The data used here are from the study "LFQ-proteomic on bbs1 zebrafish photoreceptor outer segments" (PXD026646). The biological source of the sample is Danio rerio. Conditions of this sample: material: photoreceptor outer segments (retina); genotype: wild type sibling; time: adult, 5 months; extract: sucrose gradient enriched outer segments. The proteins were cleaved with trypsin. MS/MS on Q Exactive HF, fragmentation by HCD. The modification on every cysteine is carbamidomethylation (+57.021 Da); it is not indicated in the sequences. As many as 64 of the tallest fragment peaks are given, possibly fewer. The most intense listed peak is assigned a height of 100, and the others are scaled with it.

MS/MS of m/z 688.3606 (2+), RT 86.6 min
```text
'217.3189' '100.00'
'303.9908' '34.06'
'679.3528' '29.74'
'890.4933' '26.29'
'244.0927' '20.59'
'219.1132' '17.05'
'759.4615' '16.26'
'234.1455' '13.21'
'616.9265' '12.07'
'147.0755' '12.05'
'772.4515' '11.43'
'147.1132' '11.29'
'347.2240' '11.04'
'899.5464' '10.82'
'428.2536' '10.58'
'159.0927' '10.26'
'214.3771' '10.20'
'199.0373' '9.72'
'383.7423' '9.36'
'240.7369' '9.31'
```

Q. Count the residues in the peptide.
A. It has 12 residues.

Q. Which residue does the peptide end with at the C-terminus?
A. Residue: lysine (K).

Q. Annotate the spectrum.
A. parent-H2O^2+ at 679.3528, y8 at 890.4933, b2 at 244.0927, y7 at 759.4615, y2 at 234.1455, y1 at 147.1132, y3 at 347.2240

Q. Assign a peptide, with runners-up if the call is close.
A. QDLEMGLELISK
Probability correct: 99%

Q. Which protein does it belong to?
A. Mitochondrial import receptor subunit TOM70 (tomm70a, Q6PBY6), residues 495 to 506.

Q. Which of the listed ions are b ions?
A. b2.

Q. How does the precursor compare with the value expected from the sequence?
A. theoretical_mz=688.3605; error=+0.1 ppm.